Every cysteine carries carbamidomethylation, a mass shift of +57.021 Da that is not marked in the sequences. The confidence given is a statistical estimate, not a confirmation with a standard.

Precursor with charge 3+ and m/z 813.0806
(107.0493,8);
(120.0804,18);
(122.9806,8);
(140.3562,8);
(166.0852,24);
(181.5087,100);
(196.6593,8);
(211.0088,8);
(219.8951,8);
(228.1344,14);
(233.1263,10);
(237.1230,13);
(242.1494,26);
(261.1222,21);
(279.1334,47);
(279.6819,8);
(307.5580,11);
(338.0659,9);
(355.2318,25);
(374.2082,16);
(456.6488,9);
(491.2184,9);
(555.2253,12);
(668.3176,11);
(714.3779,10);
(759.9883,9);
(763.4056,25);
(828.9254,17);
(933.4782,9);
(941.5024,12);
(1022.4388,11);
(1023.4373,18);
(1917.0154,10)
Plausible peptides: {"IQLINNMLDKVNEMIIGGGM(+15.99)AF": "fairly high"}
Formula: C106H177N27O32S3; Error: -0.6 ppm; Explained intensity: 35%; Bond coverage: 8 of 21; Precursor neutral mass: 2436.220 Da; Cleavage: one end was not made by the enzyme
Interpreted peaks: 120.0804 immonium F; 166.0852 y1; 228.1344 internal-IGG; 237.1230 y2; 242.1494 b2; 355.2318 b3; 555.2253 y6; 668.3176 y7; 763.4056 b13(2+); 828.9254 b14(2+); 933.4782 b16-NH3(2+)

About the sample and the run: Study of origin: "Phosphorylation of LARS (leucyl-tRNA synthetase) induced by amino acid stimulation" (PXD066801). organism=Homo sapiens. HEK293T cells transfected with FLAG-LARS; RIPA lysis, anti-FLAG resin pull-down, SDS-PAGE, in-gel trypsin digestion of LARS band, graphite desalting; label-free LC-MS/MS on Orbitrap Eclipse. Sample details: strain: HEK293T; material: cells; genotype: overexpression of FLAG-tagged LARS; extract: anti-FLAG affinity purification, in-gel digest of LARS band. Proteolysis was carried out with trypsin. Data acquired on Orbitrap Eclipse.